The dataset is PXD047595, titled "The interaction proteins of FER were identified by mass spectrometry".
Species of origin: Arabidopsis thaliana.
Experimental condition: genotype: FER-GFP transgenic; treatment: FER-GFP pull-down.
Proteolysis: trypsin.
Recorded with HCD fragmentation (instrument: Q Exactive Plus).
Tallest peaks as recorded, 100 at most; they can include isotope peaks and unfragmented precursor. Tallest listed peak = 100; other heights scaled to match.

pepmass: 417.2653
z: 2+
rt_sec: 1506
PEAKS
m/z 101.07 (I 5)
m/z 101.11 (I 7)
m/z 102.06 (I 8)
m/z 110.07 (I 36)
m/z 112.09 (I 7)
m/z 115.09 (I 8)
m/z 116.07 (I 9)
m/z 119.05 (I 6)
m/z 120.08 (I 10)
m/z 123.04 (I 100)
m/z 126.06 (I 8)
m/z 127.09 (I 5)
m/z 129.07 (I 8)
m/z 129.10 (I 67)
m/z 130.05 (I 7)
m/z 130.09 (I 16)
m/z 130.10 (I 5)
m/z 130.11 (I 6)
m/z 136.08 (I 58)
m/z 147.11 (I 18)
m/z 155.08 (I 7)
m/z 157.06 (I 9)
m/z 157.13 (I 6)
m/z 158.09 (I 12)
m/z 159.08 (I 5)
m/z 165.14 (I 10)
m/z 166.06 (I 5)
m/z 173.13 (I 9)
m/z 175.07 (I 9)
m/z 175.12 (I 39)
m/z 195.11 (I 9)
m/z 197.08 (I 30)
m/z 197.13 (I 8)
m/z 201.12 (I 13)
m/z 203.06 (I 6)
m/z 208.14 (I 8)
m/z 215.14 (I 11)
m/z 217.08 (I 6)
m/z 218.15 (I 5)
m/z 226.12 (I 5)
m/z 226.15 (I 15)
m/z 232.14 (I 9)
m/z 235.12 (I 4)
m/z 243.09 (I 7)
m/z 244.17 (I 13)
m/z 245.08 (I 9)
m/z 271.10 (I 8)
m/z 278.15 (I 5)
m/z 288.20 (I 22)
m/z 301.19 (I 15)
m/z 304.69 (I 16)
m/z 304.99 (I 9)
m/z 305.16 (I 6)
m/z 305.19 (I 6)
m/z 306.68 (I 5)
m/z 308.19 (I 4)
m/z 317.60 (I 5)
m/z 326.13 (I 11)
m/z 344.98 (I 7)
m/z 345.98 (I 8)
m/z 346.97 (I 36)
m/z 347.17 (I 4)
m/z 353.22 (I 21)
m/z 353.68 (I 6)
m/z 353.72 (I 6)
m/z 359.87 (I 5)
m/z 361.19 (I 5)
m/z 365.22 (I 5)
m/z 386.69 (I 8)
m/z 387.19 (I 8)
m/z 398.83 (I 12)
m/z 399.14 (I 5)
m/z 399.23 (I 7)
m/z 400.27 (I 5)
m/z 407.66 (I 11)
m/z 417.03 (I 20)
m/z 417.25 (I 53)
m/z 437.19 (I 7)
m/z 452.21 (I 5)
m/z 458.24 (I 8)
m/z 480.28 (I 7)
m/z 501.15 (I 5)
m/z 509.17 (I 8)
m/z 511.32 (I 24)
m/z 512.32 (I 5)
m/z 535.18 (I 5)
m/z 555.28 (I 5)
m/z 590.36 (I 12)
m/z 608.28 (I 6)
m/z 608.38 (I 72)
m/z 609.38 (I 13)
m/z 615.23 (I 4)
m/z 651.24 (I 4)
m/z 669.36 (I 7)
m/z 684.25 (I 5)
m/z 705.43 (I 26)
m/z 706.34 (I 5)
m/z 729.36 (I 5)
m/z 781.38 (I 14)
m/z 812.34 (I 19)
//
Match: KPPPIGPK
Reliability: secure
Chemical formula: C40H68N10O9
Calculated mass: 832.5171 Da
Precursor mass error: -1.2 ppm
Explained intensity: 29%
Backbone bonds with an ion: 6 of 7
Order taken from the database: P4-I5
Ion assignments:
147.11,y1
244.17,y2
301.19,y3
511.32,y5
608.38,y6
304.69,y6 2+
705.43,y7
353.22,y7 2+
226.15,b2
590.36,b6
129.10,y1-H2O
130.09,y1-NH3
208.14,b2-H2O
101.11,a1
308.19,int. PPI
365.22,int. PPIG
305.19,y6 2+ iso1
353.72,y7 2+ iso1
609.38,y6 iso1